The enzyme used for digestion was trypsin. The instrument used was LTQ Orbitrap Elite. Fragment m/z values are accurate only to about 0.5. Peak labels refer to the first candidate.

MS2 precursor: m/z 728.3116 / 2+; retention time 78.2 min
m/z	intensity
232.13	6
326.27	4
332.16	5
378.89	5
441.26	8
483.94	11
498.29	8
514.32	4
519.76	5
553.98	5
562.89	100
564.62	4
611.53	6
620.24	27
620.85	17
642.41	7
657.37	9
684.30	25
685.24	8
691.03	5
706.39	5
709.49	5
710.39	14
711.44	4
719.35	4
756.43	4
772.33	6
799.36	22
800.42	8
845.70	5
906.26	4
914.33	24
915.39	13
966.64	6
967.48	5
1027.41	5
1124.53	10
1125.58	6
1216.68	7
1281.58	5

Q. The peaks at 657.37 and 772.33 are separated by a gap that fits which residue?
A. The residue matching the gap of 114.96 is aspartate (D), residue mass 115.03.

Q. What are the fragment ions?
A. y3+ 498.29, y5+ 684.30, y6+ 799.36, y7+ 914.33, y8+ 1027.41, y9+ 1124.53, y9++ 562.89, y10++ 620.24, b3+ 332.16, b6+ 657.37, b7+ 772.33, b11+ 1281.58, parent-H2O++ 719.35, y5+ isotope 685.24, y6+ isotope 800.42, y7+ isotope 915.39, y9+ isotope 1125.58

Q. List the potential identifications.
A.
- SEDPIDDGEWHR [very strong]

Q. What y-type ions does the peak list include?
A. y3, y5, y6, y7, y8, y9 and y10.

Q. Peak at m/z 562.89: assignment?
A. At m/z 562.89 the ion is y9++, which denotes the last 9 residues (PIDDGEWHR), charge 2+.